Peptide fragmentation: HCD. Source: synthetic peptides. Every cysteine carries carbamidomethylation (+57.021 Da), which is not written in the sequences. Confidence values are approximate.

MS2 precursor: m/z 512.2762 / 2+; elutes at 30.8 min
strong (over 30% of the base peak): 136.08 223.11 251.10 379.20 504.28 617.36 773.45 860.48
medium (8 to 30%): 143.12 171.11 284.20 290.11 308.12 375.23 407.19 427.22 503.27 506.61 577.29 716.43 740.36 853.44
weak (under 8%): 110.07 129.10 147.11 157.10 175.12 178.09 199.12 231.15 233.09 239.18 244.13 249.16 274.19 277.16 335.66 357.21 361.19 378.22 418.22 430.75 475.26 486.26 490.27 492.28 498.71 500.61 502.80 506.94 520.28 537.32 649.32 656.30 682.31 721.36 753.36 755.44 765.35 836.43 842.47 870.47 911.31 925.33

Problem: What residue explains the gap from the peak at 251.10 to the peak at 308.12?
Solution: The observed gap, 57.02, agrees with the residue mass of glycine (G), 57.02.

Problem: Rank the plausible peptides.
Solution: {"YSGVLETVR": "99%"}

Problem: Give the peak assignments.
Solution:
* 773.45 = y7
* 617.36 = y5
* 136.08 = immonium Y
* 860.48 = y8
* 251.10 = b2
* 504.28 = y4
* 223.11 = a2
* 379.20 = a4
* 375.23 = y3
* 503.27 = parent-H2O++
* 407.19 = b4
* 308.12 = b3
* 290.11 = b3-H2O
* 716.43 = y6
* 520.28 = b5
* 175.12 = y1
* 274.19 = y2
* 244.13 = y4-NH3++
* 129.10 = internal-GV-CO
* 492.28 = a5
* 649.32 = b6
* 842.47 = y8-H2O
* 357.21 = internal-SGVL
* 755.44 = y7-H2O
* 233.09 = b2-H2O
* 378.22 = y7-H2O++
* 486.26 = y4-H2O
* 430.75 = y8++
* 157.10 = internal-GV

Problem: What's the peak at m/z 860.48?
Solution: The ion at m/z 860.48 is y8, corresponding to the last 8 residues (SGVLETVR), charge 1+.

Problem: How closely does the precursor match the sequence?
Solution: That is an error of -1.8 ppm, since the calculated m/z is 512.2771.

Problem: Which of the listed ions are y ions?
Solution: y1, y2, y3, y4, y5, y6, y7 and y8.

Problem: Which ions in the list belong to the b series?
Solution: b2, b3, b4, b5 and b6.